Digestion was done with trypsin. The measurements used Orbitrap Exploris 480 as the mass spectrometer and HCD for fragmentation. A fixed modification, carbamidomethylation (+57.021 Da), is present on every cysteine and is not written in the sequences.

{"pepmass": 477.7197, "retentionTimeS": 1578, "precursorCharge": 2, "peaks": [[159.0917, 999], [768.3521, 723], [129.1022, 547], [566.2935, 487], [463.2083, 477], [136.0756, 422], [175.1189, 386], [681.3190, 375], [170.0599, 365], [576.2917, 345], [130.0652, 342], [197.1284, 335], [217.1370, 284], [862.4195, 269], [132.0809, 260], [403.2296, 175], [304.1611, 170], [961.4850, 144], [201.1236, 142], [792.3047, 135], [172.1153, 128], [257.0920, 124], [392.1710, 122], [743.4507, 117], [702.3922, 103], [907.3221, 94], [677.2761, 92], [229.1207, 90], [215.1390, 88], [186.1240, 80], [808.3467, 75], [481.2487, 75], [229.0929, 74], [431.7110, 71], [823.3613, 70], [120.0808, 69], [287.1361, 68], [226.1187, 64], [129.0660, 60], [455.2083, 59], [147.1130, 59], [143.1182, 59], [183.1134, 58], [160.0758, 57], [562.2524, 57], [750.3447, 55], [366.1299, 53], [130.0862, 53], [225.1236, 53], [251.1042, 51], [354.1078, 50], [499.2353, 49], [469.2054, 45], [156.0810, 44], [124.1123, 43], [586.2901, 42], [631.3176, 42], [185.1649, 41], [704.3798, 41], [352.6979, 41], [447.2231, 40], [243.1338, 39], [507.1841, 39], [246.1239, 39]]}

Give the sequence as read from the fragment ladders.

The neutral mass is 953.425 Da for the 2+ precursor at m/z 477.7197.

y ladder from the C-terminus, baseline water + proton = 19.018:
y1 175.1189: +156.1011 = R
y2 304.1611: +129.0422 = E
y3 403.2296: +99.0685 = V
y4 566.2935: +163.0639 = Y
y5 681.3190: +115.0255 = D
y6 768.3521: +87.0331 = S
The last y ion falls 186.08 short of MH+, which corresponds to W

The peptide WSDYVER is the match, with a theoretical mass of 953.424 Da.

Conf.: 99%
Assigned peaks: immonium W 159.09, y6 768.35, y4 566.29, immonium Y 136.08, y1 175.12, y5 681.32, y3 403.23, y2 304.16, y2-17 287.14, y6-18 750.34, int. SDY 366.13, precursor-17(2+) 469.21, a2 246.12